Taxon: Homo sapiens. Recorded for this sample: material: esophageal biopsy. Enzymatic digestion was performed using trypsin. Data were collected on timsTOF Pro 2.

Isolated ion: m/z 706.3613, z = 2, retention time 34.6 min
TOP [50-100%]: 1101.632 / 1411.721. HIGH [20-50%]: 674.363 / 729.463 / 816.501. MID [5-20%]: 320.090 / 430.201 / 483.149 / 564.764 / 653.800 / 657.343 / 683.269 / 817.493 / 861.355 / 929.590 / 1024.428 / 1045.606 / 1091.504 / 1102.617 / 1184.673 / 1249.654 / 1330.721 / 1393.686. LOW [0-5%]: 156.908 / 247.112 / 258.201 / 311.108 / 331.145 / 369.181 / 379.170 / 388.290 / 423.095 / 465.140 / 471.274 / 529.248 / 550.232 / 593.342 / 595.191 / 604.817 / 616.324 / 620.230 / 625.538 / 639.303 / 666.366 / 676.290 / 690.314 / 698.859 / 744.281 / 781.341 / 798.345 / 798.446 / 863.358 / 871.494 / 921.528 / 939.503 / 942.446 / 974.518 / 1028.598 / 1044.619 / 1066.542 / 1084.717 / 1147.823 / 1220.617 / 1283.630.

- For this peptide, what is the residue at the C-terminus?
  Lysine (K).

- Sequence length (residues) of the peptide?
  13 residues long.

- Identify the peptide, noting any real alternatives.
  YM(ox)GDLSGGQVLKK
Estimated confidence: 99%

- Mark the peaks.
  388.290 (y3), 729.463 (y7), 816.501 (y8), 929.590 (y9), 1044.619 (y10), 1101.632 (y11), 311.108 (b2), 483.149 (b4), 683.269 (b6), 1024.428 (b10), 1184.673 (y12-CH4SO), 616.324 (y12-NH3^2+), 465.140 (b4-H2O), 1411.721 (parent), 320.090 (int. M(ox)GD)

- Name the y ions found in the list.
  y3, y7, y8, y9, y10 and y11.